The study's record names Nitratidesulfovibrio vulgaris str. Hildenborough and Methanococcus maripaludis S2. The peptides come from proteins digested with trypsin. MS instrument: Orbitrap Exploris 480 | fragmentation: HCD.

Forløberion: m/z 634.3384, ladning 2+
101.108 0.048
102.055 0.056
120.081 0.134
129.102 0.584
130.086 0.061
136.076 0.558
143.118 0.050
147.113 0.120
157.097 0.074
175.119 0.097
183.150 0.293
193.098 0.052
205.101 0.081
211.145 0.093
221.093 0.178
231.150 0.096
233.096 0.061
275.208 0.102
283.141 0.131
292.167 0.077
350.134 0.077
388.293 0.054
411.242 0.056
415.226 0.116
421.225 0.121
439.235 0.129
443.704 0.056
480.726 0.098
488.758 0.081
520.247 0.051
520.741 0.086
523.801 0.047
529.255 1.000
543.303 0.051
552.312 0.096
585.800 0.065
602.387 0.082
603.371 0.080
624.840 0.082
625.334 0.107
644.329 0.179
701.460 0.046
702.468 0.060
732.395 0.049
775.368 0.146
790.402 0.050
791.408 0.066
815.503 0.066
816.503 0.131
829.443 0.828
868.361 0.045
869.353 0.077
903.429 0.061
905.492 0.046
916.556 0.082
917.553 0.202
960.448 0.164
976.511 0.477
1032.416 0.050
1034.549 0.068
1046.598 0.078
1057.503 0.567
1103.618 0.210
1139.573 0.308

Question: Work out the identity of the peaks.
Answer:
mz,ion
175.12,y1+
732.40,y6+
829.44,y7+
415.23,y7++
976.51,y8+
488.76,y8++
1139.57,y9+
292.17,b2+
439.24,b3+
421.23,b3-H2O+
101.11,a1+
411.24,a3+
625.33,parent-H2O++
102.06,immonium E
120.08,immonium F
136.08,immonium Y

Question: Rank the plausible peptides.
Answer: KYFPESEVLR
P(correct): 0.99

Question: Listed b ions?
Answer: b2 and b3.

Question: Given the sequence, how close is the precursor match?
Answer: The calculated m/z is 634.3377, so the error is +1.1 ppm.